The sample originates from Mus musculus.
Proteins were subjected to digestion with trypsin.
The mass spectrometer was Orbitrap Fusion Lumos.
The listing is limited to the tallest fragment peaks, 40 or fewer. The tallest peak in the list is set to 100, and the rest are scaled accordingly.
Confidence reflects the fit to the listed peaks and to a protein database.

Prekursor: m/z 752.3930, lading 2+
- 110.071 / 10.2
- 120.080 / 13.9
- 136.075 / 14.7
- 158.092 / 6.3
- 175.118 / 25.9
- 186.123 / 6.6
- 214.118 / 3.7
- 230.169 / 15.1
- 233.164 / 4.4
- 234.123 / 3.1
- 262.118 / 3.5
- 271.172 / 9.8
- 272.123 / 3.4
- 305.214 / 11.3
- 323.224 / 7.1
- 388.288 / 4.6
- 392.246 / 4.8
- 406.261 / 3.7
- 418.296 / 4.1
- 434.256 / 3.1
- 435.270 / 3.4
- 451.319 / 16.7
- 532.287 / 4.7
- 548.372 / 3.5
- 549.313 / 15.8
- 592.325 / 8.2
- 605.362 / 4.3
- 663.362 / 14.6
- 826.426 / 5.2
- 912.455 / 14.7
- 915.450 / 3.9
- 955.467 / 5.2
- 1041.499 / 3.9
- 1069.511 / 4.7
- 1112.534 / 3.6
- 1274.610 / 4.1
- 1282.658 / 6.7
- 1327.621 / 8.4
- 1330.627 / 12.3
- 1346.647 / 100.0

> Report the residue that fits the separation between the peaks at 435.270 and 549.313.
Gap of 114.043 observed, consistent with residue mass 114.043 for asparagine (N).

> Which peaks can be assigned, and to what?
y1 175.118; y3 435.270; y4 549.313; y7 912.455; y8 1041.499; y9 1112.534; b1 392.246; b3 592.325; b4 663.362; b5 826.426; b6 955.467; b7 1069.511; y1-NH3 158.092; y4-NH3 532.287; int. AEA 272.123; immonium F 120.080; immonium Y 136.075; whole tag 305.214

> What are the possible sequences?
[TMTpro]-SAEAYENFLR 99%

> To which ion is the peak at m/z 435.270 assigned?
The m/z 435.270 peak is y3, meaning the last 3 residues (FLR), charge 1+.

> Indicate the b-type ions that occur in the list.
b1, b3, b4, b5, b6 and b7.

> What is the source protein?
Paired amphipathic helix protein Sin3a (Sin3a, Q60520), residues 477 to 486.